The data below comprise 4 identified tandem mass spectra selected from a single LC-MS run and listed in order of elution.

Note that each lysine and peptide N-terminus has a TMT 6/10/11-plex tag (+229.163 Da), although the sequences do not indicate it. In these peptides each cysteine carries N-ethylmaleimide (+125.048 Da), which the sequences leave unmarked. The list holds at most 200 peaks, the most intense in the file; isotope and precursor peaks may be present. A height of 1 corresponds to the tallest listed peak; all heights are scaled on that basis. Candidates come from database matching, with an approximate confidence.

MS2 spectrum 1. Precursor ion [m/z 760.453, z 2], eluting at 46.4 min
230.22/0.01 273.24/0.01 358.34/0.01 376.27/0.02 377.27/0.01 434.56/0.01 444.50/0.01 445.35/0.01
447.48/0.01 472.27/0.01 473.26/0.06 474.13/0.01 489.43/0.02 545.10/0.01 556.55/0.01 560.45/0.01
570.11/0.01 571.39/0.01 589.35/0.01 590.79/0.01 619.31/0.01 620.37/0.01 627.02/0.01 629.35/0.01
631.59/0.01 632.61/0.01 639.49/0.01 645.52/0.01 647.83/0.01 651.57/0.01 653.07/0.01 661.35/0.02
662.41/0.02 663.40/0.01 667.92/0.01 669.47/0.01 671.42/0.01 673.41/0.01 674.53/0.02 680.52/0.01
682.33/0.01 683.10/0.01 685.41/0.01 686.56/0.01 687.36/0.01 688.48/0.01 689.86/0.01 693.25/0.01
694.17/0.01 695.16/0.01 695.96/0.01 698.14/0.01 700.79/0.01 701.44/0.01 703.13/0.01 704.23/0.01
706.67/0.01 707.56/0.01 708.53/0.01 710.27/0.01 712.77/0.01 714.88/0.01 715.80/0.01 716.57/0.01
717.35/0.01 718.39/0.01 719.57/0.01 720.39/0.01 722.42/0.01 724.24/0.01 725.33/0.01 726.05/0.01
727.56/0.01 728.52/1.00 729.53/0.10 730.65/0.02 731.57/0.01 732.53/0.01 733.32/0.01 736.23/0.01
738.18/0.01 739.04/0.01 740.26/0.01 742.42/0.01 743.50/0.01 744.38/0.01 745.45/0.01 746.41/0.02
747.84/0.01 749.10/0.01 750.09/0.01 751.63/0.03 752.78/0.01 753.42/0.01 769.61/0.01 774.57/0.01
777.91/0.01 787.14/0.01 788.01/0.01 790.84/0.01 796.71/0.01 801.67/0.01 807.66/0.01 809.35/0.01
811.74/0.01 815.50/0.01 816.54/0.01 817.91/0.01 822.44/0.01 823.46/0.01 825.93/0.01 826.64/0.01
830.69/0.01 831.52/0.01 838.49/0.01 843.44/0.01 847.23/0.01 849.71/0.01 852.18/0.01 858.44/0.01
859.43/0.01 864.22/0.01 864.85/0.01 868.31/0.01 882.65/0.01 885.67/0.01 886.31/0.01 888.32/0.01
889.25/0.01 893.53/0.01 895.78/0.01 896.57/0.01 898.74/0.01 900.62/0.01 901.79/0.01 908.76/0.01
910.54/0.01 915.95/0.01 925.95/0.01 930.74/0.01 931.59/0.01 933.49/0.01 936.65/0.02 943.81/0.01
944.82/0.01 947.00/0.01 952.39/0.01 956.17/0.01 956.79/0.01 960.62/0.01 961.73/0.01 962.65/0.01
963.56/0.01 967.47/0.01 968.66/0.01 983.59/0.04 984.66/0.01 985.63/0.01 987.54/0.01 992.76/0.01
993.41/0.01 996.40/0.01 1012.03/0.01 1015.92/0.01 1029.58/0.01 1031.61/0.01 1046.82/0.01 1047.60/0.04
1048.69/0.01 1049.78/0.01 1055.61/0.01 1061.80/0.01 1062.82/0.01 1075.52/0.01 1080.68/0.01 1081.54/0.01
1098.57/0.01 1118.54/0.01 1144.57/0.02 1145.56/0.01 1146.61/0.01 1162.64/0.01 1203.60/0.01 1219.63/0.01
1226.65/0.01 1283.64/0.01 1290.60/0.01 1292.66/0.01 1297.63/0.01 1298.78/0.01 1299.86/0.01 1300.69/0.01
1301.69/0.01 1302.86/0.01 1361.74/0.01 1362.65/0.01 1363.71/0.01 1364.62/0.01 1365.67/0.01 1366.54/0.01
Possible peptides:
* AGDM(ox)LNLALK (0.90)
Intensity explained: 7%
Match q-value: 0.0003
Protein's organism: Mus musculus
Stretches of unproven order: A1-D3, M4-L9
Fragment matches: 473.26 b3+, 1047.60 y7+, 751.63 prec-H2O++, 376.27 y1+, 1048.69 y7+ M+1, 474.13 b3+ M+1, 377.27 y1+ M+1

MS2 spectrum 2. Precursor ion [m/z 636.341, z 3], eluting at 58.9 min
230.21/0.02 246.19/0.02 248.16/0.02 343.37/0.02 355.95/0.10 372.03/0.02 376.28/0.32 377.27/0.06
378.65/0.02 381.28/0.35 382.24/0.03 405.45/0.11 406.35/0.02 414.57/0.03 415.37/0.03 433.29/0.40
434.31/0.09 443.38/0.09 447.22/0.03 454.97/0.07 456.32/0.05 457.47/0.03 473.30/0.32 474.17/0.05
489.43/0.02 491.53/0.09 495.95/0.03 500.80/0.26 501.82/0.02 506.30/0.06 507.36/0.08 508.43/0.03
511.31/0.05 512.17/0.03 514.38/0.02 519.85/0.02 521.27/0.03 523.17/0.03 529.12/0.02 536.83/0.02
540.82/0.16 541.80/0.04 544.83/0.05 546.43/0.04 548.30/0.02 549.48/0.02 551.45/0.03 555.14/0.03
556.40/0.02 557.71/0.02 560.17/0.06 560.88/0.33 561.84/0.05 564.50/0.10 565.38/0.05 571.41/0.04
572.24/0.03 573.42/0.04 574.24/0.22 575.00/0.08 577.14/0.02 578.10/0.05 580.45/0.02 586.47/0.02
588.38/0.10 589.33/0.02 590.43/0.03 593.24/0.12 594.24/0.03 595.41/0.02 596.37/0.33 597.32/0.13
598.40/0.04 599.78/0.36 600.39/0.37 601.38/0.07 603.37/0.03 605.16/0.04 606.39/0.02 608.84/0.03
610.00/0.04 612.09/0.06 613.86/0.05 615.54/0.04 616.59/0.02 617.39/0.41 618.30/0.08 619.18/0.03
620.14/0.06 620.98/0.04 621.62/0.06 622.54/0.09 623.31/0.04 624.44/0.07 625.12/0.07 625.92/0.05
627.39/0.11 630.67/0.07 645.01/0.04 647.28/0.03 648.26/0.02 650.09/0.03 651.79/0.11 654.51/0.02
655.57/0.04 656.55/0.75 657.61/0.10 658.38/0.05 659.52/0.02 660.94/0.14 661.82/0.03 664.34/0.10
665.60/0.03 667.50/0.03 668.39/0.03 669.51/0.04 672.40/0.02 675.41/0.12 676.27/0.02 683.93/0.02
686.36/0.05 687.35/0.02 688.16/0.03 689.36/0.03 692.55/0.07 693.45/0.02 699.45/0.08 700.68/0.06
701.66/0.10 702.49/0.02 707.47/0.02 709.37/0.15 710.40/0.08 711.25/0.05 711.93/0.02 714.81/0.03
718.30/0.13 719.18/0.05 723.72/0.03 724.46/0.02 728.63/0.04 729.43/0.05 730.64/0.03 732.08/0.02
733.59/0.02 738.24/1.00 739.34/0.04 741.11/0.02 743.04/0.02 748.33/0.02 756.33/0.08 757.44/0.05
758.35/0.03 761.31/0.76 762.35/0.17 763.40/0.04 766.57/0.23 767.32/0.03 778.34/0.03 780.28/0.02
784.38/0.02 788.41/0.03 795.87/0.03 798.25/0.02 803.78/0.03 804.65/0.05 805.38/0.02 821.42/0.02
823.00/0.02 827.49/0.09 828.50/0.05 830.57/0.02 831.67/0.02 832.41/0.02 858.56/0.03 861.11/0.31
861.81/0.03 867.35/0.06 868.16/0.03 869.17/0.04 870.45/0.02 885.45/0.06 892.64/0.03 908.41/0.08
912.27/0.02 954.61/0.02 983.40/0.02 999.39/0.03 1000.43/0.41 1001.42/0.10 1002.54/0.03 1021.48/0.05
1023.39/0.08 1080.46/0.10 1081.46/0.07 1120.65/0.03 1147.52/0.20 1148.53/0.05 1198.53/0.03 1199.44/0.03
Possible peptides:
* LCDPSEQALYGK (0.90)
Intensity explained: 27%
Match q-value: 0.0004
Protein's organism: Mus musculus
Stretches of unproven order: L1-C2, P4-S5
Fragment matches: 738.24 b10++, 656.55 b9++, 433.29 y2+, 599.78 b8++, 596.37 y3+, 376.28 y1+, 766.57 b11++, 709.37 y4+, 597.32 y3+ M+1, 564.50 b7++, 434.31 y2+ M+1, 710.40 y4+ M+1, 377.27 y1+ M+1, 686.36 b3+, 571.41 b2+, 999.39 b6+, 1198.53 b8+, 687.35 b3+ M+1, 870.45 b5+

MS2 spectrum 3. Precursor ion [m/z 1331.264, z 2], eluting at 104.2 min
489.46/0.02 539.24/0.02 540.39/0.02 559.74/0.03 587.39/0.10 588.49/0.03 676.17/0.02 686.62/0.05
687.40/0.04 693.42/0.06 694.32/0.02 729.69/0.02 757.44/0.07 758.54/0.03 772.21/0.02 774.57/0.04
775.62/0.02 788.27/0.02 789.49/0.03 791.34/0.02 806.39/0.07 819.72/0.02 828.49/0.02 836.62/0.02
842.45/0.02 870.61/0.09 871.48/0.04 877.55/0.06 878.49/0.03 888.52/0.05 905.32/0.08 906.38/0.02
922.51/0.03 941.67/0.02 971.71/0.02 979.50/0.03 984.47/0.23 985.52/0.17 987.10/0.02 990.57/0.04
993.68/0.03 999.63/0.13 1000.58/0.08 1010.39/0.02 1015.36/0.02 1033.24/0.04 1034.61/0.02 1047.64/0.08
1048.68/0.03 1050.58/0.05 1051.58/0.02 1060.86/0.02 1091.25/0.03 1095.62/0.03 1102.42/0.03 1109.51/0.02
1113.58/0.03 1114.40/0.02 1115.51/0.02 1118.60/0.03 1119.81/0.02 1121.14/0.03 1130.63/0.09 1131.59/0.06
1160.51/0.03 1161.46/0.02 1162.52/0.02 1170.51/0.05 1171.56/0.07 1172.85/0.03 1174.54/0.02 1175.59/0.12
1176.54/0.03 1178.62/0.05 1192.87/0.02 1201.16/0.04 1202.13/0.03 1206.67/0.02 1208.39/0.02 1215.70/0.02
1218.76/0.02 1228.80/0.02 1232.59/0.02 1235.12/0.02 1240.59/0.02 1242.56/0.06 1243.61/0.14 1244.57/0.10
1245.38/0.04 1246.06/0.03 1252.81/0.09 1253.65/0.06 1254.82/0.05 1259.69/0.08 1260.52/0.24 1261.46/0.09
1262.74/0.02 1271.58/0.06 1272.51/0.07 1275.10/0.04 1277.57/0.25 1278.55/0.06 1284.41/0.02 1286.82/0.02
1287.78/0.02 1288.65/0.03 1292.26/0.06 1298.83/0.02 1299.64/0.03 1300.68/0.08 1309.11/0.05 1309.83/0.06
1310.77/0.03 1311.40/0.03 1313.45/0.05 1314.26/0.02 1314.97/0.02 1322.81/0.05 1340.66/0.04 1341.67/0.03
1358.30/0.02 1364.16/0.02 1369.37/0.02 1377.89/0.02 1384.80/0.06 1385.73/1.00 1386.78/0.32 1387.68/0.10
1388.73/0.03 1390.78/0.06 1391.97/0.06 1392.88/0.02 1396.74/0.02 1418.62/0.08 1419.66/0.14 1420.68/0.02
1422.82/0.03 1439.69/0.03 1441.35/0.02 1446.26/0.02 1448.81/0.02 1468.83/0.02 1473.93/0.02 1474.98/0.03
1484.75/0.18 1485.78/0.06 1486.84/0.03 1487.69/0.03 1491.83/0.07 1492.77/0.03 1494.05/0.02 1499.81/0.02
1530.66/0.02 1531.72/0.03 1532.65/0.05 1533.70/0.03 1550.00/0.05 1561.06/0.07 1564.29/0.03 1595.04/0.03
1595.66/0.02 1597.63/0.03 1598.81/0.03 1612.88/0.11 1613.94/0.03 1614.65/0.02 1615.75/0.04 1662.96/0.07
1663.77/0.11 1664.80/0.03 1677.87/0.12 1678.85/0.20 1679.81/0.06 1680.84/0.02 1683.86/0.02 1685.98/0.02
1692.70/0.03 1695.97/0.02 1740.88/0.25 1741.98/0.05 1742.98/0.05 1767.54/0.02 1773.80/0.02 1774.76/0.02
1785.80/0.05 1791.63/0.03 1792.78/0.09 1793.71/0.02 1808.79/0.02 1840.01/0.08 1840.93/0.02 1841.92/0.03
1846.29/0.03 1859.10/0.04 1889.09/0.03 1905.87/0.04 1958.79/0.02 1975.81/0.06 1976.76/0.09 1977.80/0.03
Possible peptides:
* KVALEMLFTGEPISAQEALR (0.99)
Intensity explained: 19%
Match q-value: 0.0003
Protein's organism: Mus musculus
Stretches of unproven order: V2-A3, G10-E11, P12-R20
Fragment matches: 984.47 y9+, 985.52 y9+ M+1, 1243.61 b7+, 999.63 b5+, 1677.87 b11+, 1244.57 b7+ M+1, 587.39 b1+, 1130.63 b6+, 870.61 b4+, 1418.62 y13+, 1000.58 b5+ M+1, 757.44 b3+, 1491.83 b9+, 1131.59 b6+ M+1, 1390.78 b8+, 1391.97 b8+ M+1, 1271.58 y12+, 1170.51 y11+, 871.48 b4+ M+1, 588.49 b1+ M+1, 1492.77 b9+ M+1, 758.54 b3+ M+1, 1095.62 y10-H2O+, 1531.72 y14+, 1473.93 b9-H2O+, 1773.80 y16-H2O+

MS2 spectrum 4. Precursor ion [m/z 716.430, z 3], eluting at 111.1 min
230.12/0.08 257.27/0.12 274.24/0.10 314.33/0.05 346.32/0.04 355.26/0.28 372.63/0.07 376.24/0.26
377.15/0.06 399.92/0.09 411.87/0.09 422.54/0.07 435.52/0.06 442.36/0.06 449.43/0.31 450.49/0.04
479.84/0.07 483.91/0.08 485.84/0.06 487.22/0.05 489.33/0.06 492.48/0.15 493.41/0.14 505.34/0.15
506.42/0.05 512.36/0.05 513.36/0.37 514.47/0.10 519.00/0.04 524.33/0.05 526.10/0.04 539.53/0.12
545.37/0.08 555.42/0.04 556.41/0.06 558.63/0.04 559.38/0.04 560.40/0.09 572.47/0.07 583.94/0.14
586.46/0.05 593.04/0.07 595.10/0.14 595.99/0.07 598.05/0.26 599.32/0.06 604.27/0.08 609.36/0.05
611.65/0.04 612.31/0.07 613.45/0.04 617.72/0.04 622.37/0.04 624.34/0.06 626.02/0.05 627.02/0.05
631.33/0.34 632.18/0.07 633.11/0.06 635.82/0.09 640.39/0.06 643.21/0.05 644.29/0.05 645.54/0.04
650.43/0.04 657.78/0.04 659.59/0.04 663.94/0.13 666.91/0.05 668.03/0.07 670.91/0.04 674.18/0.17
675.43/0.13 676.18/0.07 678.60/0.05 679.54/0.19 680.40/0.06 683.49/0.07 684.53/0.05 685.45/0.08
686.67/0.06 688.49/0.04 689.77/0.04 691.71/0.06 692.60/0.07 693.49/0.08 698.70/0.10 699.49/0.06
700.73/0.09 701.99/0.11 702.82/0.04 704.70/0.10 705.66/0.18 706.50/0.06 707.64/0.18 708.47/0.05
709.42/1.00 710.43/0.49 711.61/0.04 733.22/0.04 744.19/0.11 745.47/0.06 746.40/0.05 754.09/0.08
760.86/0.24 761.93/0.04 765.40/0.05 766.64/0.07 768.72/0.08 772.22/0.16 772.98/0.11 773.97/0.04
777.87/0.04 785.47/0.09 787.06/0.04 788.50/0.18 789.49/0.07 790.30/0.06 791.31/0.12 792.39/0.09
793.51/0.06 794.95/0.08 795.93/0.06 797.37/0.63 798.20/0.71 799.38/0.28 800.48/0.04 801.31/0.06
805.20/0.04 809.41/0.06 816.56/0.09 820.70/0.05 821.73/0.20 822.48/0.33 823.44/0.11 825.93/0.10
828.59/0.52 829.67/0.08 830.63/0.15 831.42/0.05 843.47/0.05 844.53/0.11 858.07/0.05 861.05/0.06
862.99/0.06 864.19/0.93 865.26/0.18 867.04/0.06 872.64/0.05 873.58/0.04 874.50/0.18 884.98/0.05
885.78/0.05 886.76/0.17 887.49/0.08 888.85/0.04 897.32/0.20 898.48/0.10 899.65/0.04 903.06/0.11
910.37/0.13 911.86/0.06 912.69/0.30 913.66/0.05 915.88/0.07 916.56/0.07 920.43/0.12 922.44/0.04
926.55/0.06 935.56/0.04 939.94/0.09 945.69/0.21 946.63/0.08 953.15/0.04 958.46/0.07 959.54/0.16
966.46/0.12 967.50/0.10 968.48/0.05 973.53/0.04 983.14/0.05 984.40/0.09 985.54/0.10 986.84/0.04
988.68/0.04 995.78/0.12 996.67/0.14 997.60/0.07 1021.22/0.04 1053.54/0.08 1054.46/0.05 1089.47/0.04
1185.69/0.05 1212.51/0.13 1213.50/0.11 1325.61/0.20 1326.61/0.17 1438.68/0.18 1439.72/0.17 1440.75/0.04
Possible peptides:
* VIIQDVSCLLPVHK (0.99)
Intensity explained: 33%
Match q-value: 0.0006
Protein's organism: Mus musculus
Stretches of unproven order: none
Fragment matches: 709.42 y4+, 798.20 b5+, 797.37 y11++, 710.43 y4+ M+1, 513.36 y2+, 822.48 y5+, 449.43 b6++, 799.38 b5+ M+1, 355.26 y4++, 376.24 y1+, 1325.61 b9+, 897.32 b6+, 1438.68 b10+, 1326.61 b9+ M+1, 886.76 b13++, 1439.72 b10+ M+1, 1212.51 b8+, 675.43 y9++, 910.37 y13++, 257.27 y2++, 1213.50 b8+ M+1, 823.44 y5+ M+1, 514.47 y2+ M+1, 898.48 b6+ M+1, 984.40 b7+, 768.72 b11++, 683.49 b4+, 612.31 y3+, 377.15 y1+ M+1, 442.36 b2+, 555.42 b3+, 935.56 y6+

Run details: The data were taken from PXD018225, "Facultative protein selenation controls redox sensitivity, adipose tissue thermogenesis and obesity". Organism of origin: Mus musculus. Digested with trypsin. Recorded with CID fragmentation (instrument: LTQ Orbitrap Velos). Expect fragment mass errors of up to 0.5 m/z.